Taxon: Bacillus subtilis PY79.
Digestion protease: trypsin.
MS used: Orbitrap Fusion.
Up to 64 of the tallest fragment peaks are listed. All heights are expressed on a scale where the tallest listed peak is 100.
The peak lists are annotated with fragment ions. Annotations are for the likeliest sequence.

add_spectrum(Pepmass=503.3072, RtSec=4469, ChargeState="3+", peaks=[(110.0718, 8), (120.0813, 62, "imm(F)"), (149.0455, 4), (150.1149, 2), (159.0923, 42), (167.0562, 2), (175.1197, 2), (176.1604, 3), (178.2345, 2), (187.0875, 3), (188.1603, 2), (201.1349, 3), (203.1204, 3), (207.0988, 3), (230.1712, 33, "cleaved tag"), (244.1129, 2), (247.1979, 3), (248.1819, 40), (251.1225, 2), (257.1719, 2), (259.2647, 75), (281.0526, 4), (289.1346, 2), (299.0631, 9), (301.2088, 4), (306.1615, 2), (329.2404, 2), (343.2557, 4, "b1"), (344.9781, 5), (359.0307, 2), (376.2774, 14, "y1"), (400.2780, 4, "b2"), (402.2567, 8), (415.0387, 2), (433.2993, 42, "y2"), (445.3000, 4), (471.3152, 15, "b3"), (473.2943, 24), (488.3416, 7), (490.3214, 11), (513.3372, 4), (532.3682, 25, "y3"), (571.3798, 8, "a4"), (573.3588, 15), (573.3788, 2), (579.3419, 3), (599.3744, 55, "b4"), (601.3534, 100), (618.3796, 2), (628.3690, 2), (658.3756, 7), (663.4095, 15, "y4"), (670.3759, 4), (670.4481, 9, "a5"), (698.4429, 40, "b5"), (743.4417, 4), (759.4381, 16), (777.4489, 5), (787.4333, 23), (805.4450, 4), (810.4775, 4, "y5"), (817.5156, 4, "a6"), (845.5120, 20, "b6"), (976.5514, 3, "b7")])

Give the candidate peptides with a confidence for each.
[+229.1629]-LGAQVFMVGK[+229.1629]
Est. probability: 0.99

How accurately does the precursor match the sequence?
The error is 0.0 ppm relative to the theoretical m/z of 503.3072.

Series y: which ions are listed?
y1, y2, y3, y4 and y5.

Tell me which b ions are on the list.
b1, b2, b3, b4, b5, b6 and b7.